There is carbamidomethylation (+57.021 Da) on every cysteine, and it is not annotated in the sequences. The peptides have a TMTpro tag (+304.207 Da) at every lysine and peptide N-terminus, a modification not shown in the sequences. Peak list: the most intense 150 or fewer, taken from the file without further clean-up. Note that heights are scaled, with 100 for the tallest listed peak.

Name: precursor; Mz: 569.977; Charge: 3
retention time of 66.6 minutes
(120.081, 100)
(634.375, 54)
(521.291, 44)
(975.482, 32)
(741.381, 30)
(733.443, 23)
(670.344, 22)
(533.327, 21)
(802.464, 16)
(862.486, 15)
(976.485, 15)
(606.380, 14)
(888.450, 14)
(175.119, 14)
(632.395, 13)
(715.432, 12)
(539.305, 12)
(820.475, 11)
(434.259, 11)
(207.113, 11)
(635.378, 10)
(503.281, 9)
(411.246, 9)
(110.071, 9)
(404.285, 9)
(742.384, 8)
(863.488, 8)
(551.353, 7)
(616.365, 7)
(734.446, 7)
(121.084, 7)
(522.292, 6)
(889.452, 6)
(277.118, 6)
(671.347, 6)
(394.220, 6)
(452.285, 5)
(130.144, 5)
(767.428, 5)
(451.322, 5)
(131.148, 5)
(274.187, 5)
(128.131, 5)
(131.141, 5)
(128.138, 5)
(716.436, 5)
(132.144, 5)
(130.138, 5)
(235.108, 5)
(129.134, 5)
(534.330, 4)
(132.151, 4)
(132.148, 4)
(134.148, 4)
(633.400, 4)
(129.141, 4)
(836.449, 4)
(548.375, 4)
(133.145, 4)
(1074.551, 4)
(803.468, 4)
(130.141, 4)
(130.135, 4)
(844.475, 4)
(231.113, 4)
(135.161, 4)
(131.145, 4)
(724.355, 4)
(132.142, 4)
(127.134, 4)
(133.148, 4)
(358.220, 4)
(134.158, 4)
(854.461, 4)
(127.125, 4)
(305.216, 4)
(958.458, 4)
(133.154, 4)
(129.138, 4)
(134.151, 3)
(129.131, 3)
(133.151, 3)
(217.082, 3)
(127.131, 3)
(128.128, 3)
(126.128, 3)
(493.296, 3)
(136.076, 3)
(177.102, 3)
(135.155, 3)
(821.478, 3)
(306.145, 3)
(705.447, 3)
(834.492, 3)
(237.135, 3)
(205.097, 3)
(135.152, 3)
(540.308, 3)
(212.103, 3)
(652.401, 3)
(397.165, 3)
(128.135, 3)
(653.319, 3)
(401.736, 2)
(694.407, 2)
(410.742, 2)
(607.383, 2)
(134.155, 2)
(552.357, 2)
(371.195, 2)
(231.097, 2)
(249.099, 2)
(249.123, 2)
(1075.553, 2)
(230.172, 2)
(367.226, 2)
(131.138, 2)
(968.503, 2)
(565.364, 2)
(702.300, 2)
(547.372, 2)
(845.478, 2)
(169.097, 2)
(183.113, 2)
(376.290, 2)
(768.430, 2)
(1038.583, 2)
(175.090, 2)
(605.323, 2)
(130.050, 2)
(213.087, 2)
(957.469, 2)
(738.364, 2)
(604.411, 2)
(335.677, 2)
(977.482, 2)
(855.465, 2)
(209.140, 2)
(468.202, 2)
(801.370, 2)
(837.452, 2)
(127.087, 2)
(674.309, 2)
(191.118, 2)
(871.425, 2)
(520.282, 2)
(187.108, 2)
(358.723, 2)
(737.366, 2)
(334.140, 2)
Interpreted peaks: 175.119 (y1 +R); 274.187 (y2 +V); 411.246 (y3 +H); 539.305 (y4 +Q); 670.344 (y5 +M); 335.677 (y5++); 741.381 (y6 +A); 371.195 (y6++); 888.450 (y7 +F); 975.482 (y8 +S); 1074.551 (y9 +V); 434.259 (b1 +E); 521.291 (b2 +S); 634.375 (b3 +L); 733.443 (b4 +V); 820.475 (b5 +S); 1038.583 (b7 +FA); 394.220 (y3-NH3); 653.319 (y5-NH3); 724.355 (y6-NH3); 871.425 (y7-NH3); 957.469 (y8-H2O); 958.458 (y8-NH3); 503.281 (b2-H2O); 616.365 (b3-H2O); 715.432 (b4-H2O); 802.464 (b5-H2O); 493.296 (a2); 606.380 (a3); 705.447 (a4); 854.461 (p++); 169.097 (int. VS-H2O); 187.108 (int. VS); 207.113 (int. SF-CO); 209.140 (int. HV-CO); 235.108 (int. SF); 237.135 (int. HV); 306.145 (int. SFA); 397.165 (int. MQH); 468.202 (int. AMQH); 110.071 (imm(H)); 120.081 (imm(F)); 305.216 (intact tag); 126.128 (reporter ion); 127.125 (reporter ion); 127.131 (reporter ion); 127.134 (reporter ion); 128.128 (reporter ion); 128.131 (reporter ion); 128.135 (reporter ion); 128.138 (reporter ion); 129.131 (reporter ion); 129.134 (reporter ion); 129.138 (reporter ion); 129.141 (reporter ion); 130.135 (reporter ion); 130.138 (reporter ion); 130.141 (reporter ion); 130.144 (reporter ion); 131.138 (reporter ion); 131.141 (reporter ion); 131.145 (reporter ion); 131.148 (reporter ion); 132.142 (reporter ion); 132.144 (reporter ion); 132.148 (reporter ion); 132.151 (reporter ion); 133.145 (reporter ion); 133.148 (reporter ion); 133.151 (reporter ion); 133.154 (reporter ion); 134.148 (reporter ion); 134.151 (reporter ion); 134.155 (reporter ion); 134.158 (reporter ion); 135.152 (reporter ion); 135.155 (reporter ion); 135.161 (reporter ion); 121.084 (imm(F) isotope); 522.292 (b2 isotope); 540.308 (y4 isotope); 607.383 (a3 isotope); 635.378 (b3 isotope); 671.347 (y5 isotope); 716.436 (b4-H2O isotope); 734.446 (b4 isotope); 742.384 (y6 isotope); 803.468 (b5-H2O isotope); 821.478 (b5 isotope); 889.452 (y7 isotope); 976.485 (y8 isotope); 977.482 (y8 2nd isotope); 1075.553 (y9 isotope)
Ranking: {"ESLVSFAMQHVR": "very strong, 99%"}
Molecular formula: C69[13C]7H123N19[15N]2O21S | Intensity explained: 78% | Bonds covered: 11 of 11 | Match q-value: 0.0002 | From protein: DnaJ homolog subfamily C member 10 (DNAJC10, Q8IXB1) | Organism: Homo sapiens | Neutral mass: 1706.909 Da | Residues the ladder does not order: none

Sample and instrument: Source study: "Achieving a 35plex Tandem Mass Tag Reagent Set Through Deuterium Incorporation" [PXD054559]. The sample comes from Homo sapiens. Conditions of this sample: material: cells. Peptides were generated by digestion with trypsin. MS2 fragmentation method: HCD.